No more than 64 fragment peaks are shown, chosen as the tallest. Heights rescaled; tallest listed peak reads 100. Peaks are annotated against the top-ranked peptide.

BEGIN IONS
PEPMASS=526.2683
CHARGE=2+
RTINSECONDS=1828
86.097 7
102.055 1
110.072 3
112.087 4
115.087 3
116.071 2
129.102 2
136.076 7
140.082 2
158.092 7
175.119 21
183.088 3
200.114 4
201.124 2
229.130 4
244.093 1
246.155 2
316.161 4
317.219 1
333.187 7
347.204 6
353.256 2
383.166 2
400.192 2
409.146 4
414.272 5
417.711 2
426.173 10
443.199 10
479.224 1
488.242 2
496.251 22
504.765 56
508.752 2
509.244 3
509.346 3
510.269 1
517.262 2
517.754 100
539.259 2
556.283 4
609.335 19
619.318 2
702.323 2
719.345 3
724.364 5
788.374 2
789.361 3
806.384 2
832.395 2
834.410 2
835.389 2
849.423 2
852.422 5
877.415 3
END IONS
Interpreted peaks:
immonium L/I	86.097
immonium R-17	112.087
immonium Y	136.076
y(1)-17	158.092
y(1)	175.119
b(1)	200.114
y(2)-17	229.130
int(QD)	244.093
y(2)	246.155
y(3)-17	316.161
y(3)	333.187
y(7)-18^2+	417.711
b(3)-17	426.173
b(3)	443.199
y(4)-17	479.224
y(4)	496.251
p-18^2+	517.262
p-17^2+	517.754
b(4)-17	539.259
b(4)	556.283
y(5)	609.335
b(5)-17	702.323
b(5)	719.345
y(6)	724.364
b(6)-18	788.374
b(6)	806.384
y(7)-18	834.410
y(7)-17	835.389
a(7)	849.423
y(7)	852.422
b(7)	877.415
Proposed sequence: [Carbamyl]-RQDLYSAR, 99%
Precursor mass error: +1.3 ppm
Taxon: Homo sapiens

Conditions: The sample was prepared from Homo sapiens. The sample: strain: U2OS; treatment: hydroxyurea; time: 2 h; extract: His10-SUMO-2 conjugate purification (denaturing). Protein cleavage by trypsin. Fragmented by HCD.